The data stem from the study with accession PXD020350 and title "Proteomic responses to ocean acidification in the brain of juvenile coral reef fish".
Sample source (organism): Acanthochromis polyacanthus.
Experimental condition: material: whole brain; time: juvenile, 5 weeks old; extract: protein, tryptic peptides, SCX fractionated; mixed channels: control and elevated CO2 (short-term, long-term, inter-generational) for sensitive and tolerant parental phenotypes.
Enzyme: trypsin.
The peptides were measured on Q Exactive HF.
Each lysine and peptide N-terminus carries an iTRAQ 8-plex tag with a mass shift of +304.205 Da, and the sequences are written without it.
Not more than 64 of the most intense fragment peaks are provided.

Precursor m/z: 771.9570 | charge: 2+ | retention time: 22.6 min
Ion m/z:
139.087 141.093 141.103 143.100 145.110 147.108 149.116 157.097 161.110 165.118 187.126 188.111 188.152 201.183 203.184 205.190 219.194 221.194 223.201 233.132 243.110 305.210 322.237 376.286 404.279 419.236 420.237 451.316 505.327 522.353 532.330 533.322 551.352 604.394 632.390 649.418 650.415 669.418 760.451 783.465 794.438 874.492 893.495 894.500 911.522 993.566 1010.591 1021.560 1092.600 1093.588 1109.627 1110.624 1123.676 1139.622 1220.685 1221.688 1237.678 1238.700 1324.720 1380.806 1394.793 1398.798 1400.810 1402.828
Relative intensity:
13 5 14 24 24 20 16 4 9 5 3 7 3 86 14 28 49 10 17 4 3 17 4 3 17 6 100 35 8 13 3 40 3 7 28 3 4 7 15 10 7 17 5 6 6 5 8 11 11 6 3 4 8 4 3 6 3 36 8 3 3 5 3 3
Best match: DIVQNFAK (99%)
Molecular formula: C56[13C]14H115N17[15N]2O19 | Backbone bonds with an ion: 7 of 7 | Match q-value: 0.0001 | Observed mass: 1541.899 Da | Order taken from the database: none
Peak annotations: [(420.237, "b1"), (533.322, "b2"), (451.316, "y1"), (632.390, "b3"), (874.492, "b5"), (305.210, "cleaved tag"), (760.451, "b4"), (522.353, "y2"), (1021.560, "b6"), (1092.600, "b7"), (783.465, "y4"), (1010.591, "y6"), (505.327, "a2"), (1123.676, "y7"), (669.418, "y3"), (604.394, "a3"), (894.500, "y5-17"), (911.522, "y5"), (993.566, "y6-17")]